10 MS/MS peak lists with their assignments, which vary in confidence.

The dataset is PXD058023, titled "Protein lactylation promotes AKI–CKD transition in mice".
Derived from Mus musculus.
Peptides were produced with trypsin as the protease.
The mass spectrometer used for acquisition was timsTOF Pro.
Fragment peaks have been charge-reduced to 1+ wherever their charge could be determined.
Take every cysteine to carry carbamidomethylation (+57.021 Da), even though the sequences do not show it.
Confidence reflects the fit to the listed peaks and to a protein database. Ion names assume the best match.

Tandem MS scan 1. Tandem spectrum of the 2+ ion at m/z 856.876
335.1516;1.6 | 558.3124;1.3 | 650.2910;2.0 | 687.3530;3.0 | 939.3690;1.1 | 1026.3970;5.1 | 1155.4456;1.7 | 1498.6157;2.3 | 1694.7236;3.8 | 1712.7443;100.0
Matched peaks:
m/z 335.1516: y2+
m/z 650.2910: y5+
m/z 939.3690: y7+
m/z 1026.3970: y8+
m/z 1155.4456: y9+
m/z 1498.6157: y11+
m/z 558.3124: b4+
m/z 687.3530: b5+
m/z 1712.7443: precursor+
Candidate sequences: {"LTEK[hydroxyisobutyryl]ESECTDVCR": "40%"}
Measured neutral mass: 1711.737 Da

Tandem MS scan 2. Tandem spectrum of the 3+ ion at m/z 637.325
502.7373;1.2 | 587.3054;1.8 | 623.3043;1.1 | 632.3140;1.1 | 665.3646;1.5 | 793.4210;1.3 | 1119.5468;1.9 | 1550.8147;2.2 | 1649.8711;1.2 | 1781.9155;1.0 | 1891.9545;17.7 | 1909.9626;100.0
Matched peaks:
m/z 665.3646: y4+
m/z 793.4210: y5+
m/z 1550.8147: y11+
m/z 1649.8711: y12+
m/z 502.7373: b8++
m/z 623.3043: b10++
m/z 1909.9626: precursor+
Candidate sequences: {"EMVHLQHELQFK[hydroxyisobutyryl]ER": "40%"}
Measured neutral mass: 1908.953 Da

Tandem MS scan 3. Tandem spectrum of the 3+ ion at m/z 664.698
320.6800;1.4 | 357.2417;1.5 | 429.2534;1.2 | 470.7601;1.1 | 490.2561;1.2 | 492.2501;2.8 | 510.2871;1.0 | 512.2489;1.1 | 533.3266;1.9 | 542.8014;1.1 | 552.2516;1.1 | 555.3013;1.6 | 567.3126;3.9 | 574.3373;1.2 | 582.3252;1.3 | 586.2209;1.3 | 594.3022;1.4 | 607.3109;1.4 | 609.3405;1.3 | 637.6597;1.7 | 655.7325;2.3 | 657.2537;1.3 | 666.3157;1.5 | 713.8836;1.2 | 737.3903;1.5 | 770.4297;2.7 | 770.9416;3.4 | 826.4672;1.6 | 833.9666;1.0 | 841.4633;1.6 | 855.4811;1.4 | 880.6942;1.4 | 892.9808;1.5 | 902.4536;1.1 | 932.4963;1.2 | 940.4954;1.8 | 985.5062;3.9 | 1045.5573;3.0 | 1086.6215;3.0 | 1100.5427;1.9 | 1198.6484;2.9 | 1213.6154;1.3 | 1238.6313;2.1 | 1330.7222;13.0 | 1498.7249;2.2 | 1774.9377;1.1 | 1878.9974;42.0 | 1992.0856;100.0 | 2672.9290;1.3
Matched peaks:
m/z 320.6800: y6++
m/z 985.5062: y8+
m/z 1100.5427: y9+
m/z 1213.6154: y10+
m/z 607.3109: y10++
m/z 833.9666: y14++
m/z 1878.9974: y16+
m/z 567.3126: b5+
m/z 1774.9377: b15+
m/z 1992.0856: precursor+
Candidate sequences: {"IPDQLVILDMK[hydroxyisobutyryl]HGVEAK": "70%", "IPDQLVILDMKHGVEAK[hydroxyisobutyryl]": "15%"}
Localization is not certain.
Measured neutral mass: 1991.072 Da

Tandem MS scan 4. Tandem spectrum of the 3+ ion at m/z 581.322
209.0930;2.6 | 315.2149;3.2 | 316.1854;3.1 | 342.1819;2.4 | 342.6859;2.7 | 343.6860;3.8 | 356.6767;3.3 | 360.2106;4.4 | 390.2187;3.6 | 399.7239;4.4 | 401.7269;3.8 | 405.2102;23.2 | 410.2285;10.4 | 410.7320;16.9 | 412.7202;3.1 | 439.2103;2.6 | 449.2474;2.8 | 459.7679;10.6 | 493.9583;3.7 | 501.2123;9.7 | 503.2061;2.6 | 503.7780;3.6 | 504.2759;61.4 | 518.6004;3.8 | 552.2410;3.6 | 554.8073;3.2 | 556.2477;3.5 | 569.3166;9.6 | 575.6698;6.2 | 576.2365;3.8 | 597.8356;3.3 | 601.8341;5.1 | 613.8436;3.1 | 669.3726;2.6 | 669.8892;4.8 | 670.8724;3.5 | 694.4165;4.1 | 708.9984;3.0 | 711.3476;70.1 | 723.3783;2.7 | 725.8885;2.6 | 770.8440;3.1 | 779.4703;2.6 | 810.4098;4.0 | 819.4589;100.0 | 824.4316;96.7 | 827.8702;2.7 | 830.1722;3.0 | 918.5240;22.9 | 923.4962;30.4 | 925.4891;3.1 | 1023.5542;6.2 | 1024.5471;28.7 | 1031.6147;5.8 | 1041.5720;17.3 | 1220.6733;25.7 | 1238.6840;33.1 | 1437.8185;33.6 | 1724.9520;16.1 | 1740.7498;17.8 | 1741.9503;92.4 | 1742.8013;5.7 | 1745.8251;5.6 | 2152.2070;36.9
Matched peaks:
m/z 405.2102: y3+
m/z 504.2759: y4+
m/z 819.4589: y6+
m/z 410.2285: y6++
m/z 918.5240: y7+
m/z 459.7679: y7++
m/z 1031.6147: y8+
m/z 493.9583: y12+++
m/z 501.2123: b4+
m/z 711.3476: b6+
m/z 824.4316: b7+
m/z 412.7202: b7++
m/z 923.4962: b8+
m/z 1024.5471: b9+
m/z 1238.6840: b10+
m/z 669.3726: b11++
m/z 503.7780: b9-H2O++
m/z 1220.6733: b10-H2O+
m/z 1741.9503: precursor+
m/z 316.1854: internal-TK[hydroxyisobutyryl]
Candidate sequences: {"DFHTPIIVTK[hydroxyisobutyryl]VTER": "90%"}
Intensity explained: 69%; Measured neutral mass: 1740.944 Da

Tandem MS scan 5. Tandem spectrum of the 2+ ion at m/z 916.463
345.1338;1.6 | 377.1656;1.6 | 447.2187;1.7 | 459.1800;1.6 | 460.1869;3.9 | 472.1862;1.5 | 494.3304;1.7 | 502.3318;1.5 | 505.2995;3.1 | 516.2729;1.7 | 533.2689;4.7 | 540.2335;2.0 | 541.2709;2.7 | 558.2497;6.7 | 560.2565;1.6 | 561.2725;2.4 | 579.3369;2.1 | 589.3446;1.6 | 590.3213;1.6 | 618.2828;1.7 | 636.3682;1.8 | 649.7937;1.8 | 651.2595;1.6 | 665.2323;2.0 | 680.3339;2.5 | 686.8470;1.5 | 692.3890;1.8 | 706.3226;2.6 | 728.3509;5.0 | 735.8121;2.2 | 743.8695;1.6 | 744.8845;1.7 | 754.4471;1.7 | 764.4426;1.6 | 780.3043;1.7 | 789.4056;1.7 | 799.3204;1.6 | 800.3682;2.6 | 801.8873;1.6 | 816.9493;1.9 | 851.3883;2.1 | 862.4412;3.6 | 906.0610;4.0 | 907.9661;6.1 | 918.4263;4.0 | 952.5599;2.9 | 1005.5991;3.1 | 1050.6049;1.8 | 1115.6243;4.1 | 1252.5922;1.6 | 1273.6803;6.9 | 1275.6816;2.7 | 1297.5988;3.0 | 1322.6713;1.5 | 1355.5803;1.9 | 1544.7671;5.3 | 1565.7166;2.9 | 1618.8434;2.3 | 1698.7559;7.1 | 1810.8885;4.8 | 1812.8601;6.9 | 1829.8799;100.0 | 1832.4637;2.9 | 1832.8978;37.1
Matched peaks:
m/z 952.5599: y7+
m/z 1115.6243: y8+
m/z 1273.6803: y10+
m/z 459.1800: b4+
m/z 558.2497: b5+
m/z 1252.5922: b11+
m/z 540.2335: b5-H2O+
Candidate sequences: {"NSQEVGTYM[Oxidation]LLKFAK[hydroxyisobutyryl] selected as M+1": "35%"}
Measured neutral mass: 1830.911 Da (M+1 peak)

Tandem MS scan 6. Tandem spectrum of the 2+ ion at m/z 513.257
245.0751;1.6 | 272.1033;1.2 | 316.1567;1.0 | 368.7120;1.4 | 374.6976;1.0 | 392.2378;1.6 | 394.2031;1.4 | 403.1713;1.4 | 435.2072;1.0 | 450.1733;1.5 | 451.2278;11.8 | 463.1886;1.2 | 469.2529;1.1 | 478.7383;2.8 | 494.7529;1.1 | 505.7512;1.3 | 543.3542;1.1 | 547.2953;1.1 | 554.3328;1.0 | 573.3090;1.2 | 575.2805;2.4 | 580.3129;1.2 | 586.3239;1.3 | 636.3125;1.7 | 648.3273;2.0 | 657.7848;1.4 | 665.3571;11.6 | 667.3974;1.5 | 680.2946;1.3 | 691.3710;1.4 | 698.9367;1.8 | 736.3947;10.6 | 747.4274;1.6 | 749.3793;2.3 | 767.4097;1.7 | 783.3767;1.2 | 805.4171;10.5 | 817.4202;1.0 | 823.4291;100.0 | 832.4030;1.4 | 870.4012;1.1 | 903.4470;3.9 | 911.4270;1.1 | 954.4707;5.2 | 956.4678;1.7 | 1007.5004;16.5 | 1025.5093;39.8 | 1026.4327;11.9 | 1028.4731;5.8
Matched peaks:
m/z 451.2278: y3+
m/z 665.3571: y4+
m/z 736.3947: y5+
m/z 823.4291: y6+
m/z 954.4707: y7+
m/z 575.2805: b5+
m/z 648.3273: y4-NH3+
m/z 805.4171: y6-H2O+
m/z 272.1033: b3-H2O+
m/z 1025.5093: precursor+
Candidate sequences: {"AMSAK[hydroxyisobutyryl]FER": "90%"}
Intensity explained: 69%; Measured neutral mass: 1024.499 Da

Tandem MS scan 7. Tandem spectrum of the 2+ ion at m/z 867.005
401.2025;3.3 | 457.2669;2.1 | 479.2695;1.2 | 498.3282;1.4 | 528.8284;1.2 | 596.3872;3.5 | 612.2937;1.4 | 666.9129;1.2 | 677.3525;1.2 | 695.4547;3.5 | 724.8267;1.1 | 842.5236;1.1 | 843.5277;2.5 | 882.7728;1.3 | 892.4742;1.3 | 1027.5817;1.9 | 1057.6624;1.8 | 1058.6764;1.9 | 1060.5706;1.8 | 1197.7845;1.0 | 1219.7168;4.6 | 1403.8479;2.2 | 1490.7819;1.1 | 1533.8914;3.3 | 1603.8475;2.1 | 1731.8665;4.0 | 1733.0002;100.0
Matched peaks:
m/z 596.3872: y5+
m/z 695.4547: y6+
m/z 842.5236: y7+
m/z 528.8284: y8++
m/z 1219.7168: y9+
m/z 1403.8479: y11+
m/z 401.2025: b4+
m/z 677.3525: b6+
m/z 1733.0002: precursor+
Candidate sequences: {"TVEALYK[hydroxyisobutyryl]FVVPKPR": "40%"}
Measured neutral mass: 1731.995 Da

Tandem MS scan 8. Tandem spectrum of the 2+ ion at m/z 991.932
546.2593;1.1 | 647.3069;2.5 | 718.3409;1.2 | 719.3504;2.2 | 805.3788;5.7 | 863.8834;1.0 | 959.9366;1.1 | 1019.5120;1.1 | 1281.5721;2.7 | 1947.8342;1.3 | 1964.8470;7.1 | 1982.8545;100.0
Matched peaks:
m/z 546.2593: y5+
m/z 647.3069: y6+
m/z 718.3409: y7+
m/z 805.3788: y8+
m/z 1019.5120: y9+
m/z 1281.5721: y11+
m/z 959.9366: precursor-CH4SO++
m/z 1982.8545: precursor+
Candidate sequences: {"EQESEVDM[Oxidation]K[hydroxyisobutyryl]SATDNAAR": "40%"}
Measured neutral mass: 1981.849 Da

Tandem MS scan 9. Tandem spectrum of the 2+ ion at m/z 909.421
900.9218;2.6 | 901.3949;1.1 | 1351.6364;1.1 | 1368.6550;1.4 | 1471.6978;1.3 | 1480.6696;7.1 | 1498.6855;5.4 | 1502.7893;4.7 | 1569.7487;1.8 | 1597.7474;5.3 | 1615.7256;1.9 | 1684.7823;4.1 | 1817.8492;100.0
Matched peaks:
m/z 1615.7256: y13+
m/z 1498.6855: b12+
m/z 1597.7474: b13+
m/z 1684.7823: b14+
m/z 1351.6364: b11-H2O+
m/z 1480.6696: b12-H2O+
m/z 1569.7487: a13+
Candidate sequences: {"TTPAAHK[hydroxyisobutyryl]YYYSEVSD": "35%"}
Measured neutral mass: 1816.827 Da

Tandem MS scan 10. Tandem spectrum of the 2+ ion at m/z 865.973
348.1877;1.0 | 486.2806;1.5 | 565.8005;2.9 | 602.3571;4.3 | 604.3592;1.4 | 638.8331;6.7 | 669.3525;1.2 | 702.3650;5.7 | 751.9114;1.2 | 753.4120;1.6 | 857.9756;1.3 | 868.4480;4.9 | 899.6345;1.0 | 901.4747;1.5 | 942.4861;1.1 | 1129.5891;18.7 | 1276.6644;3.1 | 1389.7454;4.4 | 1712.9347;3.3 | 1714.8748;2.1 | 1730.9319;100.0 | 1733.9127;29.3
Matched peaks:
m/z 702.3650: y5+
m/z 1129.5891: y9+
m/z 1276.6644: y10+
m/z 638.8331: y10++
m/z 1389.7454: y11+
m/z 751.9114: y12++
m/z 602.3571: b5+
m/z 901.4747: b8+
m/z 1730.9319: precursor+
Candidate sequences: {"EVLLFPAMKPEDK[hydroxyisobutyryl]K": "30%", "EVLLFPAMKPEDKK[hydroxyisobutyryl]": "5%"}
Localization is not certain.
Measured neutral mass: 1729.931 Da